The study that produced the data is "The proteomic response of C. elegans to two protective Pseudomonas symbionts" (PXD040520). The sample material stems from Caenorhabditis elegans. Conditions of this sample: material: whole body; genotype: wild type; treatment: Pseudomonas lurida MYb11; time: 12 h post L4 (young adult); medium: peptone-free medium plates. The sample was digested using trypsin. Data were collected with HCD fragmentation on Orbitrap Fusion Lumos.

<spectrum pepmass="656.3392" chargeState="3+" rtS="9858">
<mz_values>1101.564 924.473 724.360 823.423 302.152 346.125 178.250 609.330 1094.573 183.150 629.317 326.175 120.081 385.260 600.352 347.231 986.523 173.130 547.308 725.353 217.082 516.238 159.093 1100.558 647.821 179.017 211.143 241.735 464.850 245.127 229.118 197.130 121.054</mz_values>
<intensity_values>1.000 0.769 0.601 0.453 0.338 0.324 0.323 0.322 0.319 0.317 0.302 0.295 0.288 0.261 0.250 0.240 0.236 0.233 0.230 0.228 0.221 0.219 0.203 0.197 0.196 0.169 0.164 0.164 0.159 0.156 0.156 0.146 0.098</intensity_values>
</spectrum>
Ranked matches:
- TDEIGIPFGITVDFDSLK (prob. 99%)
PTMs: none
Calculated mass: 1965.9935 Da
Matched intensity: 53%
Protein: Glycine--tRNA ligase (gars-1, Q10039)
Residues the ladder does not order: T1-D2, I4-G5, P7-F8, G9-I10, F14-D15, S16-K18
What each peak is:
120.081 immonium F
183.150 int(IP-CO)
211.143 int(IP)
217.082 b2
245.127 int(PF)
302.152 int(PFG)
346.125 b3
347.231 y3
516.238 b5
609.330 y5
629.317 b6
724.360 y6
823.423 y7
924.473 y8
1094.573 y10